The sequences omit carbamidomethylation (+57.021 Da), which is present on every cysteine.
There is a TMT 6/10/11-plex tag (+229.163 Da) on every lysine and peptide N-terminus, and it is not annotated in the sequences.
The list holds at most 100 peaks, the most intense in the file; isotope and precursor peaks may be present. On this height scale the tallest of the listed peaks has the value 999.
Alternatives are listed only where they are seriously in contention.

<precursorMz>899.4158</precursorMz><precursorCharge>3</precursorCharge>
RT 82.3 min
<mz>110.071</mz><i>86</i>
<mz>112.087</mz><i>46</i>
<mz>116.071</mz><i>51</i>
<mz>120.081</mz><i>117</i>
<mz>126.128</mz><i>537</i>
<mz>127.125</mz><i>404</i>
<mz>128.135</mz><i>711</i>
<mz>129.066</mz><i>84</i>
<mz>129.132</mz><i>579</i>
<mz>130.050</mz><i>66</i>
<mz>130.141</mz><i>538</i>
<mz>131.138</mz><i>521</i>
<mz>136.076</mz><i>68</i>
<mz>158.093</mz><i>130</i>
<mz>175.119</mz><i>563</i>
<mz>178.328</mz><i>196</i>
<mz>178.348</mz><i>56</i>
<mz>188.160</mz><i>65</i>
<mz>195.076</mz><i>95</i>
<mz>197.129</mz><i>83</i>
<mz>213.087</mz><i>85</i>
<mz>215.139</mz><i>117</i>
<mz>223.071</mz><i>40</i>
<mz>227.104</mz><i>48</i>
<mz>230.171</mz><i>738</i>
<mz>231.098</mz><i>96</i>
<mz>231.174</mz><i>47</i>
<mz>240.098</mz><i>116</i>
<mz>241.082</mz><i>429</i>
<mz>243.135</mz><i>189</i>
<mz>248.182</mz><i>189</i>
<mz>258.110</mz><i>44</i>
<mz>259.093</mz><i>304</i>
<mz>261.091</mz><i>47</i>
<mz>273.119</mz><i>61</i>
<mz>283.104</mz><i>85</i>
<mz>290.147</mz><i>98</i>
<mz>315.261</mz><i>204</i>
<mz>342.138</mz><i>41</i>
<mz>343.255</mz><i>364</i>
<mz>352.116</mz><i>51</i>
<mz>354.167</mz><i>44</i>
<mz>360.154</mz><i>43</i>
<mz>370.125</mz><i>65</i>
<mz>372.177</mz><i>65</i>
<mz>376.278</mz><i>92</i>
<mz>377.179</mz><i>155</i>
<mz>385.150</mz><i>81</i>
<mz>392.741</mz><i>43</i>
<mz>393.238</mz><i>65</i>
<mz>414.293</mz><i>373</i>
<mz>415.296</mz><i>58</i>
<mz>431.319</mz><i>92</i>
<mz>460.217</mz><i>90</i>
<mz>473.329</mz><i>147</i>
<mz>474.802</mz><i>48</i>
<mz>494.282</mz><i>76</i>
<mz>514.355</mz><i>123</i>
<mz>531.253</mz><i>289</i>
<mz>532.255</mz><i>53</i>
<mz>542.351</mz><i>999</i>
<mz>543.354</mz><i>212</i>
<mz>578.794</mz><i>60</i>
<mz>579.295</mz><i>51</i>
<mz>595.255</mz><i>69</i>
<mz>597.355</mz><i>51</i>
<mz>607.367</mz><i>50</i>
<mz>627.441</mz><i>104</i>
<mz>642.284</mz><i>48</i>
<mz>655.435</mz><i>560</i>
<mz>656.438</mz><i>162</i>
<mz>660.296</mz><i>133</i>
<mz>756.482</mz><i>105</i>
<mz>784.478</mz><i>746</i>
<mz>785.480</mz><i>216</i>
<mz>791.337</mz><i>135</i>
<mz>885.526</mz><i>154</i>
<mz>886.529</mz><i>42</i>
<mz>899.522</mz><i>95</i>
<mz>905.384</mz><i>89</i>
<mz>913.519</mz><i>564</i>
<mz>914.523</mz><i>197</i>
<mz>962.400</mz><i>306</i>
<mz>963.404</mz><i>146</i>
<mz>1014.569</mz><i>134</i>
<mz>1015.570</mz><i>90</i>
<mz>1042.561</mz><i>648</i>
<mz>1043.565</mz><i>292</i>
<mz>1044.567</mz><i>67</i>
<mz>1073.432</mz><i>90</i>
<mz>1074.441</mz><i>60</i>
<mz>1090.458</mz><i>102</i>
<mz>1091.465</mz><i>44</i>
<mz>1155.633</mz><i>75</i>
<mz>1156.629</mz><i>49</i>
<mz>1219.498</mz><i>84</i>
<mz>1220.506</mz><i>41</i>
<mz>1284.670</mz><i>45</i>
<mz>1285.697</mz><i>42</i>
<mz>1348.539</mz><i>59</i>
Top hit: IAQLEEELEEEQGNMEAM(+15.99)SDR
Match probability: 98%
Alternatives: none close
Share of listed intensity explained: 84% | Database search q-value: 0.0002 | Protein: Myosin-11 (MYH11, P35749) | Protein positions: 1738-1758 | Neutral mass: 2695.226 Da | Order not shown by the fragments: E9-E16, A17-M18
Ion assignments: y1 175.119; y2 290.147; y3 377.179; y5 595.255; b1 343.255; b2 414.293; b3 542.351; b4 655.435; b5 784.478; b6 913.519; b7 1042.561; b8 1155.633; y1-NH3 158.093; y2-NH3 273.119; y3-NH3 360.154; y4-CH4SO 460.217; y5-CH4SO 531.253; y6-CH4SO 660.296; y7-CH4SO 791.337; y8-CH4SO 905.384; y9-CH4SO 962.400; y10-CH4SO 1090.458; y11-CH4SO 1219.498; y12-CH4SO 1348.539; a1 315.261; a3 514.355; a4 627.441; a5 756.482; a6 885.526; a7 1014.569; int(LE-CO) 215.139; int(EE-CO) 231.098; int(EQ-H2O) 240.098; int(EE-H2O) 241.082; int(LE) 243.135; int(EQ) 258.110; int(EE) 259.093; int(ME) 261.091; int(LEE-H2O) 354.167; int(LEE) 372.177; R-NH3 immonium 112.087; tag ion 230.171; tag reporter 126.128; tag reporter 127.125; tag reporter 128.135; tag reporter 129.132; tag reporter 130.141; tag reporter 131.138; tag ion isotope 231.174; b2 isotope 415.296; y5-CH4SO isotope 532.255; b3 isotope 543.354; b4 isotope 656.438; b5 isotope 785.480; a6 isotope 886.529; b6 isotope 914.523; y9-CH4SO isotope 963.404; a7 isotope 1015.570; b7 isotope 1043.565; b7 2nd isotope 1044.567; y10-CH4SO isotope 1091.465; b8 isotope 1156.629; y11-CH4SO isotope 1220.506

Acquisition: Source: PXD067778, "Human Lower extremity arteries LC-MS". Taxon: Homo sapiens. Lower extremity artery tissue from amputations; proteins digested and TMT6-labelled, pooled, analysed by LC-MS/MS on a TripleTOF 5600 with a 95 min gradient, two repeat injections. The sample: material: lower extremity artery. Proteolytic enzyme: trypsin. The mass spectrometer used was TripleTOF 5600, with HCD as the fragmentation method.